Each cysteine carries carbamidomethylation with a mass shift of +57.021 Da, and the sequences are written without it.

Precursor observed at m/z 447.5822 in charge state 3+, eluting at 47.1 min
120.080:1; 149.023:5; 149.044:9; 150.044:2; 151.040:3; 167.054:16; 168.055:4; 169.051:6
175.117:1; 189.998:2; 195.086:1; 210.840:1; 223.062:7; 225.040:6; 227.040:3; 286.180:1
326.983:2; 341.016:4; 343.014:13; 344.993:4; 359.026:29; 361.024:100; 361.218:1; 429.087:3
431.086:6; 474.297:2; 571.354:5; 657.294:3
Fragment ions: immonium F (120.080); y1 (175.117); b2 (195.086); y5++ (286.180); y3 (361.218); y4 (474.297); y5 (571.354); b6 (657.294)
Rank 1: HGSFLDLPLSVR - 90%
Precursor mass error: -0.0 ppm; Cleavages seen: 6 of 11; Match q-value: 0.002

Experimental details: Digestion was done with trypsin. The measurements were made on Q Exactive HF-X.